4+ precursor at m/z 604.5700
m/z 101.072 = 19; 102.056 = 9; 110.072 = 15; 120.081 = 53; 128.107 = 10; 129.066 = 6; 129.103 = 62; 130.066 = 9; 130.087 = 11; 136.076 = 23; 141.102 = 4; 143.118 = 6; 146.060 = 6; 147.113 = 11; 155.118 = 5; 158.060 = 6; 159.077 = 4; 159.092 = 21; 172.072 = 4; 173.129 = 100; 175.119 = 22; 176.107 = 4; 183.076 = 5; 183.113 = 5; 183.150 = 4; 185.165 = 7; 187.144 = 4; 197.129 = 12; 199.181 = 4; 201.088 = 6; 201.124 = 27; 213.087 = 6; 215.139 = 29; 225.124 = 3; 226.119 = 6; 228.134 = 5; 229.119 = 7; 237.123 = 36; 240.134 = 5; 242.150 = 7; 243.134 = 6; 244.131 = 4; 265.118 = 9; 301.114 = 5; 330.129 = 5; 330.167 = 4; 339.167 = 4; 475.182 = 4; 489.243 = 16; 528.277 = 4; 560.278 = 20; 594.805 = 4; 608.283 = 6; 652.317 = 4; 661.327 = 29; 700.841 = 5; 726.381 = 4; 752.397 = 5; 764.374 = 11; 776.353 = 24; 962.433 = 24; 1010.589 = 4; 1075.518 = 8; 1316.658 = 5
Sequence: TVEIN(+0.98)GEKVKLQIWDTAGQER
Chance of being right: 90%
Alternative assignments: TVEINGEKVKLQIWDTAGQER selected as M+1 (5%)
Modified residues: deamidation on N5 | Chemical formula: C105H171N29O36 | Calculated mass: 2414.2442 Da | Precursor mass error: +2.8 ppm | Cleavages seen: 10 of 20 | Stretches of unproven order: T1-V2, I4-K10, L11-Q12, G18-E20
Annotation, assuming the first:
175.119 → y1
489.243 → y4
560.278 → y5
661.327 → y6
776.353 → y7
962.433 → y8
1075.518 → y9
1316.658 → y11
201.124 → b2
330.167 → b3
183.113 → b2-18
173.129 → a2
101.072 → imm Q
102.056 → imm E
159.092 → imm W

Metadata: Taxon: Homo sapiens. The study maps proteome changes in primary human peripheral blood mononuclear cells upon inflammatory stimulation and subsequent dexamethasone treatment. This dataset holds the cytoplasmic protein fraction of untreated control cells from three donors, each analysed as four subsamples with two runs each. Experimental condition: material: peripheral blood mononuclear cells; treatment: untreated control; extract: cytoplasmic proteins; method: LC-MS/MS, Q Exactive. Protease: trypsin. Fragmentation was done with HCD.